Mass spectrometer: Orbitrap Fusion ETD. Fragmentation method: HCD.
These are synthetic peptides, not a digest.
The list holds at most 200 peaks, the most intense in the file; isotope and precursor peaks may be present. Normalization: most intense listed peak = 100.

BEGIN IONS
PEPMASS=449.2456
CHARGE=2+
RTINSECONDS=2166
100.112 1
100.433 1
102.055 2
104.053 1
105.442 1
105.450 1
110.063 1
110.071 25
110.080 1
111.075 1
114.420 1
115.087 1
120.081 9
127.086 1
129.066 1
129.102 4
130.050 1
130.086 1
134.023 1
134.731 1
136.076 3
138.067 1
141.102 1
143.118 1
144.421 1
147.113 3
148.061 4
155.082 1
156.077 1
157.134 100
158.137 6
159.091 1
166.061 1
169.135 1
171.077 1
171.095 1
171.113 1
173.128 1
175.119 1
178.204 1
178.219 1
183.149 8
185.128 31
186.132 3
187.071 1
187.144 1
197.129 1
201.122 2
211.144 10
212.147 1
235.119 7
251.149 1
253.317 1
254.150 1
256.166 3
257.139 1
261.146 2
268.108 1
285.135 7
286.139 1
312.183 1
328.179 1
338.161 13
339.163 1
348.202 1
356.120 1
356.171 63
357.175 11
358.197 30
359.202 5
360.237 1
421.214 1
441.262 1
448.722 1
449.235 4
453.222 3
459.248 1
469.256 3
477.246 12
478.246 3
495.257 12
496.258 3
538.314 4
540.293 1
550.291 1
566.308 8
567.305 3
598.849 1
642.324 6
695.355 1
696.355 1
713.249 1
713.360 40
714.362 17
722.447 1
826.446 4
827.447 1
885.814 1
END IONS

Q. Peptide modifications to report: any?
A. No.

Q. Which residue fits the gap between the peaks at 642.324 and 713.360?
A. With a residue mass of 71.037, alanine (A) matches the gap of 71.036.

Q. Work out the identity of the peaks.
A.
y1 +E	148.061
y2 +I	261.146
y3 +P	358.197
y4 +H	495.257
y5 +F	642.324
y6 +A	713.360
y7 +L	826.446
b2 +AL	185.128
b3 +A	256.166
b5 +FH	540.293
y1-H2O	130.050
y4-H2O	477.246
y6-H2O	695.355
a2	157.134
int(PI-CO)	183.149
int(PI)	211.144
int(HP)	235.119
int(FH-CO)	257.139
int(FH)	285.135
int(HPI)	348.202
int(AFH)	356.171
int(AFHP)	453.222
int(LAFH)	469.256
immonium E	102.055
immonium H	110.071
immonium F	120.081
immonium H 13C	111.075
a2 13C	158.137
b2 13C	186.132
int(PI) 13C	212.147
int(FH) 13C	286.139
int(AFH) 13C	357.175
y3 13C	359.202
y4-H2O 13C	478.246
y4 13C	496.258
y6 13C	714.362
y7 13C	827.447

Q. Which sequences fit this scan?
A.
#1 ALAFHPIE, 0.99

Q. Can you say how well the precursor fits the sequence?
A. The expected m/z is 449.2451, making the error +1.2 ppm.